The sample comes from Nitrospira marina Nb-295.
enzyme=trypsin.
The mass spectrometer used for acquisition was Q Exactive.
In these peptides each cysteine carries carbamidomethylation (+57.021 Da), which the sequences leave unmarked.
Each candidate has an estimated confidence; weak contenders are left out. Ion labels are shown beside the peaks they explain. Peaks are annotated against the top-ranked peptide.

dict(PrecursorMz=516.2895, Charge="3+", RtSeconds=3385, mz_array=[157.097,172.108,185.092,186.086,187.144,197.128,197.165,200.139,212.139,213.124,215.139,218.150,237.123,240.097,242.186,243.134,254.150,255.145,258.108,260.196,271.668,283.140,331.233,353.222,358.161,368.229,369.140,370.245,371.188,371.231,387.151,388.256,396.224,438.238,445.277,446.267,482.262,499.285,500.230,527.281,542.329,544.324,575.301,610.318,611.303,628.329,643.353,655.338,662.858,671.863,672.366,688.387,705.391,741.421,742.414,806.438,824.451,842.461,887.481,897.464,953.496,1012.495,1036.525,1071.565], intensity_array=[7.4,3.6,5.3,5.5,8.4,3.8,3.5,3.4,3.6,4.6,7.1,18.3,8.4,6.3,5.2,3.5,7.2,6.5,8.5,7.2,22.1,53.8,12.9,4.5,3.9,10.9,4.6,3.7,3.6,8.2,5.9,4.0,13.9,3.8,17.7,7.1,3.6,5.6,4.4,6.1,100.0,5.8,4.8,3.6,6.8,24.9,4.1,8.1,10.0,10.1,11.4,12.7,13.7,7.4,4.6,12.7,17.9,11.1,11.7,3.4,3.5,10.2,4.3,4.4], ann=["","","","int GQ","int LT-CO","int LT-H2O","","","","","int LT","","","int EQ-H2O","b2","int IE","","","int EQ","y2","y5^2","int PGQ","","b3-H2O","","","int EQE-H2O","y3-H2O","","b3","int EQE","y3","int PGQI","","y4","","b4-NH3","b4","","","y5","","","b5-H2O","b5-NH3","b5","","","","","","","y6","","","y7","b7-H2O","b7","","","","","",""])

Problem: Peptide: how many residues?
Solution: Its length is 13 residues.

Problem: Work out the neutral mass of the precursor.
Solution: 1545.847 Da, which is the difference m/z − 1.00728 multiplied by 3.

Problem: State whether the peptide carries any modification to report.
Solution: No modifications to list.

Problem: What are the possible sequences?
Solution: KIEQELTYPGQIK
Est. probability: 0.99

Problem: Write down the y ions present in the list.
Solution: y2, y3, y4, y5, y6 and y7.

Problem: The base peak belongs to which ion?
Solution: The peak at m/z 542.329 comes from y5, that is, the last 5 residues (PGQIK), charge 1+.